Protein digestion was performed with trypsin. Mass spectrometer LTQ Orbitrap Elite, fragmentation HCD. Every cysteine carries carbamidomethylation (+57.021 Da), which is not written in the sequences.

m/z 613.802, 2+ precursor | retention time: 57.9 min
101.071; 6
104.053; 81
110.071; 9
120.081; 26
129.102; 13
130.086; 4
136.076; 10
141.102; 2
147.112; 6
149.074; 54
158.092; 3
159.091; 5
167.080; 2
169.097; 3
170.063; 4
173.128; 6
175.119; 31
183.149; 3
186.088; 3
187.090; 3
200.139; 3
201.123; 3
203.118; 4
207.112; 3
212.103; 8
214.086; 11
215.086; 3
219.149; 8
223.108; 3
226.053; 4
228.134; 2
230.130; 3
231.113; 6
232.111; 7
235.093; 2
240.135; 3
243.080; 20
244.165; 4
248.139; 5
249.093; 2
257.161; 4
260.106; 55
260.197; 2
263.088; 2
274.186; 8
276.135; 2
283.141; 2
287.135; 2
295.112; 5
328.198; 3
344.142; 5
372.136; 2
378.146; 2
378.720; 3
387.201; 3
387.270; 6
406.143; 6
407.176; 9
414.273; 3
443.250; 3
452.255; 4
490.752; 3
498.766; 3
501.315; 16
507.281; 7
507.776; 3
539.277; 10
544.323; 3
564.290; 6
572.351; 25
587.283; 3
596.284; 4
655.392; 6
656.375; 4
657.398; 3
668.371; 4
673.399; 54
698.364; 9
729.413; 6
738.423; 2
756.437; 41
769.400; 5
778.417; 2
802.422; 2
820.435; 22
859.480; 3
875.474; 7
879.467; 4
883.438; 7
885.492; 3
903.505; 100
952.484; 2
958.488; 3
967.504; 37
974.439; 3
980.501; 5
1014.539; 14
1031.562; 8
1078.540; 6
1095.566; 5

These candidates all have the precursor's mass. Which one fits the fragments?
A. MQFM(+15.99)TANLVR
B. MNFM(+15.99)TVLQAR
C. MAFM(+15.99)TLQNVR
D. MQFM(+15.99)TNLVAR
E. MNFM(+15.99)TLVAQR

Option A: MQFM(+15.99)TANLVR. Matches (b and y ions) = 11 for A, 2 for B, 3 for C, 8 for D and 2 for E.

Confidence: 99%
Identified fragments: 175.119 = y1, 274.186 = y2, 387.270 = y3, 501.315 = y4, 572.351 = y5, 673.399 = y6, 820.435 = y7, 967.504 = y8, 1095.566 = y9, 260.106 = b2, 407.176 = b3, 158.092 = y1-NH3, 257.161 = y2-NH3, 655.392 = y6-H2O, 656.375 = y6-NH3, 328.198 = y6-H2O^2+, 756.437 = y7-CH4SO, 802.422 = y7-H2O, 903.505 = y8-CH4SO, 1031.562 = y9-CH4SO, 1078.540 = y9-NH3, 539.277 = y9-H2O^2+, 243.080 = b2-NH3, 232.111 = a2, 186.088 = int. AN, 200.139 = int. NL-CO, 228.134 = int. NL, 248.139 = int. QF-CO, 249.093 = int. M(+15.99)T, 276.135 = int. QF, 287.135 = int. TAN, 295.112 = int. FM(+15.99), 101.071 = imm. Q, 104.053 = imm. M, 120.081 = imm. F